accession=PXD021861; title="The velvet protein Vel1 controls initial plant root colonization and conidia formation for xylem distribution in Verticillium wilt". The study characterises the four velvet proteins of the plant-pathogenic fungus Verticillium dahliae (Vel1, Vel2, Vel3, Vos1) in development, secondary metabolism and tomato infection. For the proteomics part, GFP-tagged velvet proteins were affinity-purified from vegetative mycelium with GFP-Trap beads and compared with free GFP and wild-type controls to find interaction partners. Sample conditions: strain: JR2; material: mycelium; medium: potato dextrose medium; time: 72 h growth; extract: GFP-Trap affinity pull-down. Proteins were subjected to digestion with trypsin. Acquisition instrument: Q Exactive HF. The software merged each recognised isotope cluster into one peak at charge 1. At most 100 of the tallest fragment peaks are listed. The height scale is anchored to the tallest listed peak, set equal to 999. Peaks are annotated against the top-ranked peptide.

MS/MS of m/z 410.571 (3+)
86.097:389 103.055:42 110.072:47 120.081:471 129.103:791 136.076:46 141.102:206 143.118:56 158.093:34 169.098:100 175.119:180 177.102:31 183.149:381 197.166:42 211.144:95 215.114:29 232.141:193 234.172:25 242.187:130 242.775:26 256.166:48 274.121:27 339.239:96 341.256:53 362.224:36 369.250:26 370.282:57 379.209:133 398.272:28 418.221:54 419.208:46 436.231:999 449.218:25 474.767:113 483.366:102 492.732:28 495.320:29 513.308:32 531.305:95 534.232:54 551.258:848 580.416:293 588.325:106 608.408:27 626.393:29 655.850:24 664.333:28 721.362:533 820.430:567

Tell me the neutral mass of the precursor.
The calculation (m/z − 1.00728) × 3 returns 1228.691 Da.

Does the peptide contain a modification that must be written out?
Yes, the following: deamidation on N8.

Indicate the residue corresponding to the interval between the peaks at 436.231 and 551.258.
The gap amounts to 115.027; the matching residue is asparagine (N) with deamidation at residue mass 115.027.

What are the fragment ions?
175.119 (y1) | 232.141 (y2) | 379.209 (y3) | 436.231 (y4) | 551.258 (y5) | 721.362 (y7) | 820.430 (y8) | 474.767 (y9^2) | 531.305 (y10^2) | 169.098 (b2) | 158.093 (y1-NH3) | 215.114 (y2-NH3) | 418.221 (y4-H2O) | 419.208 (y4-NH3) | 534.232 (y5-NH3) | 141.102 (a2) | 183.149 (PI-CO internal) | 211.144 (PI internal) | 242.187 (IK internal) | 339.239 (PIK internal) | 341.256 (IKV internal) | 86.097 (imm. L/I) | 120.081 (imm. F)

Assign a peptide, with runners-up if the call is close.
  APIKVGIN(+0.98)GFGR, probability 99%